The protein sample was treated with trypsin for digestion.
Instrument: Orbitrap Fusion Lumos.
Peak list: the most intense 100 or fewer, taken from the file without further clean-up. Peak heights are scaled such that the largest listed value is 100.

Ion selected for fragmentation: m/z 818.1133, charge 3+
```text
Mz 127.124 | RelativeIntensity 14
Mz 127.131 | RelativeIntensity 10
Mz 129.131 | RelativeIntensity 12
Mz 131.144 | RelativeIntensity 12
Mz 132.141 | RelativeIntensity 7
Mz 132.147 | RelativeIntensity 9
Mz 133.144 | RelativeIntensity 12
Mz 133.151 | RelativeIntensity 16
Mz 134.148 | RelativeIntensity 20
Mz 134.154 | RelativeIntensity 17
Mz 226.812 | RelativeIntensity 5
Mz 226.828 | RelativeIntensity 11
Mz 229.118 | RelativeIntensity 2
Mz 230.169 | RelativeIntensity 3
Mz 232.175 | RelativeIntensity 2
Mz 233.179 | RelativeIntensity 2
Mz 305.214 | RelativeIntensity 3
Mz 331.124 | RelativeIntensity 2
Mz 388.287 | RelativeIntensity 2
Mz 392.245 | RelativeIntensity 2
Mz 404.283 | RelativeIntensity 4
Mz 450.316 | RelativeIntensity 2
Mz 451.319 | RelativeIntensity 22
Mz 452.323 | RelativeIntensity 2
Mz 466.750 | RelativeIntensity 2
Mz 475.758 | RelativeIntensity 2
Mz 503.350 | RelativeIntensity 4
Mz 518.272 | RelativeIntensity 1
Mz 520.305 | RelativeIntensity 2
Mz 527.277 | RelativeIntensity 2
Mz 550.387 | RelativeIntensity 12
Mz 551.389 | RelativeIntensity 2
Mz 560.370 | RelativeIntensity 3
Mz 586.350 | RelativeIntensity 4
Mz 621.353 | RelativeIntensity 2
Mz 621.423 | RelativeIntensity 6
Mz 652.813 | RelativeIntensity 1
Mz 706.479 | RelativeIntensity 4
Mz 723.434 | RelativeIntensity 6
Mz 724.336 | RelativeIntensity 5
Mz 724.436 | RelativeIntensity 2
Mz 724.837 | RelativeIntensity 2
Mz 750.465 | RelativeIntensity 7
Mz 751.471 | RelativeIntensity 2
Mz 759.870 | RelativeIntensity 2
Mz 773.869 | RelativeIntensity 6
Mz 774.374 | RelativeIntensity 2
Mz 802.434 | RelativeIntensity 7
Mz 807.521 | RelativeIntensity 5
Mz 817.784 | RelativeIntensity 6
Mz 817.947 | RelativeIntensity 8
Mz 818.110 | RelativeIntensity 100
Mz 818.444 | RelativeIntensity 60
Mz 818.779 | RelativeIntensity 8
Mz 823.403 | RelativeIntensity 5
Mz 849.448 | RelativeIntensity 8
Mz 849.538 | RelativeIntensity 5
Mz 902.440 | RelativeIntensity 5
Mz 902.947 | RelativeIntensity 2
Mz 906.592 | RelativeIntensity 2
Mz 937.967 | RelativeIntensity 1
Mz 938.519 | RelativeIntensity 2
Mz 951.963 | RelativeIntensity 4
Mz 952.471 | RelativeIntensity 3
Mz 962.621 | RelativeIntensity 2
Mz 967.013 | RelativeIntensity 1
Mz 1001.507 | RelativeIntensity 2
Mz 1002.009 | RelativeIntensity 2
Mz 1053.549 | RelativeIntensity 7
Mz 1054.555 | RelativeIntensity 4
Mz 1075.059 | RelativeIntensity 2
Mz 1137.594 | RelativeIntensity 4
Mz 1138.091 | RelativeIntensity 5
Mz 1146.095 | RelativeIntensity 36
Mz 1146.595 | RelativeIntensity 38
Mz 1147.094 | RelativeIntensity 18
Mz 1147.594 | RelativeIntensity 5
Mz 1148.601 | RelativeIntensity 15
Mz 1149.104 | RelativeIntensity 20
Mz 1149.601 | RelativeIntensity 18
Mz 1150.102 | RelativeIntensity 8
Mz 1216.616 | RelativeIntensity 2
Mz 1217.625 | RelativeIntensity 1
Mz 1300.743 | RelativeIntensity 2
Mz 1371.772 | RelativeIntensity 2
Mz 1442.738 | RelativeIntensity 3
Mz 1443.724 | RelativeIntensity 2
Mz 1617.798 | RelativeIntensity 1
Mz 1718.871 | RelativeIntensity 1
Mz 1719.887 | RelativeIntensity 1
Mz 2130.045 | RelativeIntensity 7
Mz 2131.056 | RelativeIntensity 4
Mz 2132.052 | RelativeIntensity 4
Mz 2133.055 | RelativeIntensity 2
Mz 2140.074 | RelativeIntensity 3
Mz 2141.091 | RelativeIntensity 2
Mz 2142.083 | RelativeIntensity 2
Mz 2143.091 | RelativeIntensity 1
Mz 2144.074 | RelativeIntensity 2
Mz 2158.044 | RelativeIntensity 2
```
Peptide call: [TMTpro]-SQTLDTMAEGSVVTGVVK[TMTpro] + a sodium ion in place of a proton (+21.982 Da) (site open)
Probability: 0.90
Organism: Bdellovibrio bacteriovorus
Observed mass: 2451.318 Da
Peaks accounted for: y1 (451.319), y2 (550.387), y4 (706.479), y5 (807.521), y6 (906.592), y10 (1300.743), y11 (1371.772), y13^2 (802.434), y14 (1718.871), y16^2 (967.013), b1 (392.245), b2 (520.305), b3 (621.353), b5 (849.448), prec^3 (818.110), intact tag (305.214), reporter ion (127.124), reporter ion (127.131), reporter ion (129.131), reporter ion (131.144), reporter ion (132.141), reporter ion (132.147), reporter ion (133.144), reporter ion (133.151), reporter ion (134.148), reporter ion (134.154), y1 iso1 (452.323), y2 iso1 (551.389), prec^3 iso1 (818.444), prec^3 iso2 (818.779), y14 iso1 (1719.887)